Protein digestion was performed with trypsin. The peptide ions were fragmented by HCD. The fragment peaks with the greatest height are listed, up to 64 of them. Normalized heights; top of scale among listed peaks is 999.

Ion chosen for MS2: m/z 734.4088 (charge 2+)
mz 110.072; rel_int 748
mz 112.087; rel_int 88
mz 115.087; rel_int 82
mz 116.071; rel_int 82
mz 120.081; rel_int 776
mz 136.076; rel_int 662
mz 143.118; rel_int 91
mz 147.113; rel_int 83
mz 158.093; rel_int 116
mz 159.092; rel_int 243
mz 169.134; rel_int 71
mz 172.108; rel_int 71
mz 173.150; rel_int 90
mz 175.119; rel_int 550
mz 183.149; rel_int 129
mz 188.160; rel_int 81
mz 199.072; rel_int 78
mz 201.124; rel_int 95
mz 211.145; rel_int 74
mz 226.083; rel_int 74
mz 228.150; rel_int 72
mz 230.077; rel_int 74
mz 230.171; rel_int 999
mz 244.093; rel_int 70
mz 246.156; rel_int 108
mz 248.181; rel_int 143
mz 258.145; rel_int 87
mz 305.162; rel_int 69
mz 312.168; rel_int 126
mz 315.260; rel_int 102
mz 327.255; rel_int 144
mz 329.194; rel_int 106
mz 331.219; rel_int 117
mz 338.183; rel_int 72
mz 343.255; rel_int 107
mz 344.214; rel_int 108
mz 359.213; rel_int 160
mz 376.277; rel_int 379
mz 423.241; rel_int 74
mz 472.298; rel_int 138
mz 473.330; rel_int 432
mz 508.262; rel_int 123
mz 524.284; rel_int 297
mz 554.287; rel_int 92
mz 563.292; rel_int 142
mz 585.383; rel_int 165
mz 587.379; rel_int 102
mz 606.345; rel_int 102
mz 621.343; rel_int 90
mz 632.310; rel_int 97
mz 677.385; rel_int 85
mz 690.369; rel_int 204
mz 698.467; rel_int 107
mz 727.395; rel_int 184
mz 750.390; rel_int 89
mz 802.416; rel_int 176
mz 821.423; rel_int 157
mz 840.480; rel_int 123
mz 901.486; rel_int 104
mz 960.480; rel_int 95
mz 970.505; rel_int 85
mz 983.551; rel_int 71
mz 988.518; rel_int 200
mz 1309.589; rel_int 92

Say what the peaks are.
112.09 -> immonium R-NH3, 120.08 -> immonium F, 158.09 -> y1-NH3, 175.12 -> y1, 230.17 -> tag ion, 305.16 -> y2-NH3, 331.22 -> a1, 359.21 -> b1, 423.24 -> y3, 472.30 -> b2, 524.28 -> y4, 585.38 -> b3, 698.47 -> b4

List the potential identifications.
{"(+229.16)-ELLLMDTTFR": "99%"}

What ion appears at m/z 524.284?
m/z 524.284 corresponds to y4, i.e. the last 4 residues (TTFR), charge 1+.

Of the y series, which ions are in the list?
y1, y3 and y4.

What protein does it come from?
Pyruvate carboxylase (Pcb, Q0E9E2), residues 581 to 590.

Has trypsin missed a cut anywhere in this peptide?
Missed sites: 0.